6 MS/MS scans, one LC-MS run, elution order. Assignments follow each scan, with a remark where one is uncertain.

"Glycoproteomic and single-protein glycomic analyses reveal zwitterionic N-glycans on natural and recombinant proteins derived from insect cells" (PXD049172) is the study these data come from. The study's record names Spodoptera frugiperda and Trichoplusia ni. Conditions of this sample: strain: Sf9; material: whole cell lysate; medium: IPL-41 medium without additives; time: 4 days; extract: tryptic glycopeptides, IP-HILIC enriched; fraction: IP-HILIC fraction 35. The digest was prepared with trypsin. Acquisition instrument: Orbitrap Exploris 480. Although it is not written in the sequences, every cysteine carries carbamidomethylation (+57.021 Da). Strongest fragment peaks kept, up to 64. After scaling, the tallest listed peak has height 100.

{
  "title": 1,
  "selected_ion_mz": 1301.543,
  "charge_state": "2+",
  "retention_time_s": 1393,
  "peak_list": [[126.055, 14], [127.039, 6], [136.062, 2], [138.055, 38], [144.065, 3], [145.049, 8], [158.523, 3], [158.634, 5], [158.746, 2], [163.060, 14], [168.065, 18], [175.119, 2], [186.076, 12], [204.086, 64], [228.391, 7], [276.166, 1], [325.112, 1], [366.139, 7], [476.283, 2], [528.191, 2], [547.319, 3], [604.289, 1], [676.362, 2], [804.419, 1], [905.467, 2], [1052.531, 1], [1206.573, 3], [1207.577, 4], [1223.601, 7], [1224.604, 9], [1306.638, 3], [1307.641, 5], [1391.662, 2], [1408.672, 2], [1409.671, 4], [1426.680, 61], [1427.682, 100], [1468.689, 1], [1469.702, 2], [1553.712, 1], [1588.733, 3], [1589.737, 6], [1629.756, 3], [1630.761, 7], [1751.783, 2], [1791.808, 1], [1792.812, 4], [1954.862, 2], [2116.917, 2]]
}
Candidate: GN(HexNAc2Hex6)FTQEASLTR
Est. probability: 90%
Formula: C103H168N18O59; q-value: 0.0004
Ion assignments:
175.119	y1
276.166	y2
476.283	y4
547.319	y5
676.362	y6
804.419	y7
905.467	y8
1052.531	y9
138.055	HexNAc fragment oxonium
144.065	HexNAc fragment oxonium
168.065	HexNAc-2H2O oxonium
186.076	HexNAc-H2O oxonium
204.086	HexNAc oxonium
366.139	HexHexNAc oxonium
528.191	Hex2HexNAc oxonium
1223.601	Y0
1426.680	Y1
1629.756	Y2
1791.808	Y3
1224.604	Y0 13C
1427.682	Y1 13C

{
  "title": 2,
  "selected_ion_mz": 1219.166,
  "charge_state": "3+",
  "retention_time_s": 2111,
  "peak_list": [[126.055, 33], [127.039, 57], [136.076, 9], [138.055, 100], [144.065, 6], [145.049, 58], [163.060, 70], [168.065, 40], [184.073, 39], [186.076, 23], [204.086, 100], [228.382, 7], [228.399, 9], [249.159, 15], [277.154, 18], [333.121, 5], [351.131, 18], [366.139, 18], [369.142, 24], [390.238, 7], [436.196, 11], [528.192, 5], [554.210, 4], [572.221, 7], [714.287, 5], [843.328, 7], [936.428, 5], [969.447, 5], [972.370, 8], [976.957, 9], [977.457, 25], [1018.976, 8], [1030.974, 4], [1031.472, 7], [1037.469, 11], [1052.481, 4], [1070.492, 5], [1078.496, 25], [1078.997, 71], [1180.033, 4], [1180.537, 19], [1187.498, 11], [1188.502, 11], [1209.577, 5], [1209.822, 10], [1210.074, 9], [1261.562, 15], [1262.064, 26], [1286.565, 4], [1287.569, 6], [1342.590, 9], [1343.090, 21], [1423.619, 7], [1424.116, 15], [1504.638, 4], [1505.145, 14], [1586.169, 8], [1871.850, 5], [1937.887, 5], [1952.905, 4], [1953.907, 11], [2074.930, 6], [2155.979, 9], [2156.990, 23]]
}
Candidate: YIIYN(HexNAc2Hex8)VSKEEYDTCR
Est. probability: 90%
Formula: C150H235N23O79S; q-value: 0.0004
Ion assignments:
436.196	y3
714.287	y5
843.328	y6
972.370	y7
1187.498	y9
1286.565	y10
277.154	b2
390.238	b3
249.159	a2
138.055	HexNAc fragment oxonium
144.065	HexNAc fragment oxonium
168.065	HexNAc-2H2O oxonium
186.076	HexNAc-H2O oxonium
204.086	HexNAc oxonium
366.139	HexHexNAc oxonium
528.192	Hex2HexNAc oxonium
976.957	Y0++
1078.496	Y1++
1180.033	Y2++
1952.905	Y0
2155.979	Y1
136.076	imm. Y
1188.502	y9 13C
1287.569	y10 13C

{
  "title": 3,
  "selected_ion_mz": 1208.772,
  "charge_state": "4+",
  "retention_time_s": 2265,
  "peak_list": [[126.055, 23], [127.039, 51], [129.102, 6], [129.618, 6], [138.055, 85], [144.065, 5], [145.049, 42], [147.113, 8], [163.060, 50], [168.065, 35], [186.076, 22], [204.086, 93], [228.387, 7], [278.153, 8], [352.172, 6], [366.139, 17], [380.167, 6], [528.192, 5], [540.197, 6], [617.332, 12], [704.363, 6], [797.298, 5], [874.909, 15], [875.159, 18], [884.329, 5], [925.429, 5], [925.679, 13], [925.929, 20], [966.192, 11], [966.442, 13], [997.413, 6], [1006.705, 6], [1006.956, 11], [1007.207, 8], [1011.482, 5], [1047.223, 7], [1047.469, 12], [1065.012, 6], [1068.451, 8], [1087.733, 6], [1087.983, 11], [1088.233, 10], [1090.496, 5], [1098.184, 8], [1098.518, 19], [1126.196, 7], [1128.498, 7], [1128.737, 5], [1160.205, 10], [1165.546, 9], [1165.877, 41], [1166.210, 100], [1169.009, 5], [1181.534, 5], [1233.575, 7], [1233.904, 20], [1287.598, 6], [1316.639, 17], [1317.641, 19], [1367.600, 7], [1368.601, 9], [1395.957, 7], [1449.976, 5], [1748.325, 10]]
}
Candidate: no peptide assigned

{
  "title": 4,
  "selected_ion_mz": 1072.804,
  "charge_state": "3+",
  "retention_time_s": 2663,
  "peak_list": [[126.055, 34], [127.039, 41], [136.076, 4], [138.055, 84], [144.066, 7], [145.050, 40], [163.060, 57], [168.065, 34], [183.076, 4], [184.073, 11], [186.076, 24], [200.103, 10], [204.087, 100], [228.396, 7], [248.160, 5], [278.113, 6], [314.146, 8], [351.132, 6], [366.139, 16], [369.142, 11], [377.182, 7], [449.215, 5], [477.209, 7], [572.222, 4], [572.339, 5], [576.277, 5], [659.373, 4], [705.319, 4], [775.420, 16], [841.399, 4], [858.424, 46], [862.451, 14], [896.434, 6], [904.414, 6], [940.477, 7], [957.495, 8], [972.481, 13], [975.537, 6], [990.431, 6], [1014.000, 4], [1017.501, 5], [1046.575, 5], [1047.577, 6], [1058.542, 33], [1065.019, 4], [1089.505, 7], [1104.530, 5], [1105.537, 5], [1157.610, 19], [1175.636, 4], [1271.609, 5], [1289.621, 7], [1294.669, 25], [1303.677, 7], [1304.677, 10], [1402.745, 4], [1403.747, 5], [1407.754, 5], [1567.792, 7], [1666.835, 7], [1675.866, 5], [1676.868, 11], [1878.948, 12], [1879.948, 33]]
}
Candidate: AQNYVEQALSPN(HexNAc2Hex7)LTK
Est. probability: 90%
Formula: C131H214N22O70; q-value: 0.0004
Ion assignments:
248.160	y2
572.339	y5
659.373	y6
200.103	b2
314.146	b3
477.209	b4
576.277	b5
705.319	b6
904.414	b8
1017.501	b9
1104.530	b10
183.076	b2-NH3
449.215	a4
138.055	HexNAc fragment oxonium
144.066	HexNAc fragment oxonium
168.065	HexNAc-2H2O oxonium
186.076	HexNAc-H2O oxonium
204.087	HexNAc oxonium
366.139	HexHexNAc oxonium
1675.866	Y0
1878.948	Y1
377.182	NYV internal
136.076	imm. Y
1105.537	b10 13C

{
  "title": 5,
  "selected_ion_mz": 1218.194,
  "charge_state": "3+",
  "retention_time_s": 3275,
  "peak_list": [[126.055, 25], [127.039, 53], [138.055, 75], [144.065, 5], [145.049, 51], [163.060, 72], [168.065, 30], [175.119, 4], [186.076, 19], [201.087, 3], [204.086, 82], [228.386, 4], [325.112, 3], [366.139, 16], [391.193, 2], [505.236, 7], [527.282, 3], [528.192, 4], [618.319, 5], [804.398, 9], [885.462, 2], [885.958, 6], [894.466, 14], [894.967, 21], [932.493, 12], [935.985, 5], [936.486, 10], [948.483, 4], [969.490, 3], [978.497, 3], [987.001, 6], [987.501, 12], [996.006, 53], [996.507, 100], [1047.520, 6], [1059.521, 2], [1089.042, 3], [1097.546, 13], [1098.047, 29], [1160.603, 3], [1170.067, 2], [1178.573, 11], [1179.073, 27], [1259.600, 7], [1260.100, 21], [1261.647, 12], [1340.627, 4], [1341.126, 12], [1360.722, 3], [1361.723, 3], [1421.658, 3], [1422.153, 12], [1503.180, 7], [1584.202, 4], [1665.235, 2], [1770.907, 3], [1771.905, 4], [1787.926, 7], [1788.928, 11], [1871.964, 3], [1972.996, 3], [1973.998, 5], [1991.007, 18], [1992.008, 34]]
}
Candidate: EALN(HexNAc2Hex9)VTLDKWINSER
Est. probability: 90%
Formula: C148H242N24O81; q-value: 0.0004
Ion assignments:
175.119	y1
391.193	y3
505.236	y4
618.319	y5
804.398	y6
932.493	y7
1047.520	y8
1160.603	y9
1261.647	y10
1360.722	y11
201.087	b2
527.282	b5
138.055	HexNAc fragment oxonium
144.065	HexNAc fragment oxonium
168.065	HexNAc-2H2O oxonium
186.076	HexNAc-H2O oxonium
204.086	HexNAc oxonium
366.139	HexHexNAc oxonium
528.192	Hex2HexNAc oxonium
894.466	Y0++
996.006	Y1++
1097.546	Y2++
1178.573	Y3++
1259.600	Y4++
1340.627	Y5++
1787.926	Y0
1991.007	Y1
894.967	Y0++ 13C
996.507	Y1++ 13C
1098.047	Y2++ 13C
1179.073	Y3++ 13C
1341.126	Y5++ 13C
1361.723	y11 13C
1788.928	Y0 13C
1992.008	Y1 13C

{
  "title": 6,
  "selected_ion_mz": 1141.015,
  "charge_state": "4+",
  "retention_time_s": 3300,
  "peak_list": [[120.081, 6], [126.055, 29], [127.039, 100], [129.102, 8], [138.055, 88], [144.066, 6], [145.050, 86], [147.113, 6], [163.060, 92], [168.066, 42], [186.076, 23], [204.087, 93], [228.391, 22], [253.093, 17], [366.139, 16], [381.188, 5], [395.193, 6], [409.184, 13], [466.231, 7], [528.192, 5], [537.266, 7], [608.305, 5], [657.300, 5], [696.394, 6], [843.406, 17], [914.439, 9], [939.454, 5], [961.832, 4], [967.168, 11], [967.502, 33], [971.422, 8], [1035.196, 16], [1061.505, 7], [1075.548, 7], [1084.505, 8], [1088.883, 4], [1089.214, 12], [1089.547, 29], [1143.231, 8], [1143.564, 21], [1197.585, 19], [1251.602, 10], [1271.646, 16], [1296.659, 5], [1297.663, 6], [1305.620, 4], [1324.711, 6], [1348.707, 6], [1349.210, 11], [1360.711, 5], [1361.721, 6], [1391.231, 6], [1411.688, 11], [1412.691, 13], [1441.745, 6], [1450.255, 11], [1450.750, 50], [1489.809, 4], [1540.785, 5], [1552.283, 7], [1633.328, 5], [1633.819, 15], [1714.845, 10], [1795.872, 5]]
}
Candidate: HDGVTFGEQLIVDKPHN(HexNAc2Hex9)ITTSFIK
Est. probability: 90%
Formula: C192H306N34O92; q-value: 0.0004
Ion assignments:
147.113	y1
696.394	y6
253.093	b2
409.184	b4
657.300	b6
971.422	b9
1084.505	b10
1197.585	b11
1296.659	b12
1411.688	b13
129.102	y1-H2O
381.188	a4
138.055	HexNAc fragment oxonium
144.066	HexNAc fragment oxonium
168.066	HexNAc-2H2O oxonium
186.076	HexNAc-H2O oxonium
204.087	HexNAc oxonium
366.139	HexHexNAc oxonium
528.192	Hex2HexNAc oxonium
967.168	Y1+++
1088.883	Y3+++
1348.707	Y0++
1450.255	Y1++
120.081	imm. F
967.502	Y1+++ 13C
1089.214	Y3+++ 13C
1089.547	Y3+++ 13C2
1297.663	b12 13C
1349.210	Y0++ 13C
1412.691	b13 13C